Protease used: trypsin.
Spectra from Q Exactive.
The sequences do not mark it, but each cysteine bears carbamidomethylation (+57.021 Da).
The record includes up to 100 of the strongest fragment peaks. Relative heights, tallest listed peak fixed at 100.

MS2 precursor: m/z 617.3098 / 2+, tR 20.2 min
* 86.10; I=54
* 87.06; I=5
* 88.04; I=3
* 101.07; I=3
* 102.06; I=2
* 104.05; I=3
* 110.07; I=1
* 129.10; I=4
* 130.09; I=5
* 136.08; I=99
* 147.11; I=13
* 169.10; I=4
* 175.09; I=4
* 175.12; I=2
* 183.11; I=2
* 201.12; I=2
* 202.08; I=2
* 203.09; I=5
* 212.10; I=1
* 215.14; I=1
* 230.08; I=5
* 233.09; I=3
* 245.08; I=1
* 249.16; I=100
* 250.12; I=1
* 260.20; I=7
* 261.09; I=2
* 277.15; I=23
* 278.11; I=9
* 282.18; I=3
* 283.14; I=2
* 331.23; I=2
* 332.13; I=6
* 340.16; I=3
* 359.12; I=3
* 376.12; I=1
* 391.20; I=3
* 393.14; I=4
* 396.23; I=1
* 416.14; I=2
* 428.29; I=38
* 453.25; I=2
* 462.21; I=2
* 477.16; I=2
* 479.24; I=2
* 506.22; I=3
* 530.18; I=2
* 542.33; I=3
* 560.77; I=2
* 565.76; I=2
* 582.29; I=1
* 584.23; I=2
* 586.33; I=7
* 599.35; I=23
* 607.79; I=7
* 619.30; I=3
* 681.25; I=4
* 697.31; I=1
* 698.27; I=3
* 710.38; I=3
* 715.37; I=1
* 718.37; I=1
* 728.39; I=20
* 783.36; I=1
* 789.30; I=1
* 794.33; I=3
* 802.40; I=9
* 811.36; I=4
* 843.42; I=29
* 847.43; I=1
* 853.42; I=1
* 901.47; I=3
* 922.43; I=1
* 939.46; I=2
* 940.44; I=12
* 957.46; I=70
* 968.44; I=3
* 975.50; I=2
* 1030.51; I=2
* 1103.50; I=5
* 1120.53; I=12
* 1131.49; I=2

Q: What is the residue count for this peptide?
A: 11 amino acid residues.

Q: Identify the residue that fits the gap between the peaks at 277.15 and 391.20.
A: Gap of 114.05 observed, consistent with residue mass 114.04 for asparagine (N).

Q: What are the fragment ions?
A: 147.11 (y1), 260.20 (y2), 331.23 (y3), 428.29 (y4), 542.33 (y5), 599.35 (y6), 728.39 (y7), 843.42 (y8), 957.46 (y9), 479.24 (y9^2+), 1120.53 (y10), 560.77 (y10^2+), 277.15 (b2), 391.20 (b3), 506.22 (b4), 129.10 (y1-18), 130.09 (y1-17), 710.38 (y7-18), 939.46 (y9-18), 940.44 (y9-17), 1103.50 (y10-17), 789.30 (b7-17), 249.16 (a2), 169.10 (internal PA), 202.08 (internal ND-28), 212.10 (internal NP), 230.08 (internal ND), 245.08 (internal DE), 250.12 (internal YN-28), 278.11 (internal YN), 282.18 (internal PAI), 283.14 (internal NPA), 340.16 (internal GNPA), 359.12 (internal NDE), 393.14 (internal YND), 396.23 (internal NPAI), 416.14 (internal NDEG), 86.10 (immonium L/I), 87.06 (immonium N), 88.04 (immonium D), 102.06 (immonium E), 136.08 (immonium Y)

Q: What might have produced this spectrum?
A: LYNDEGNPAIK
P(correct): 0.99

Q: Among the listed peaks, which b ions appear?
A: b2, b3 and b4.

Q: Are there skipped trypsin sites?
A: None present.

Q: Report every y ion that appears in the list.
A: y1, y2, y3, y4, y5, y6, y7, y8, y9 and y10.

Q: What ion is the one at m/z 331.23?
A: That's y3 at m/z 331.23, in other words the last 3 residues (AIK), charge 1+.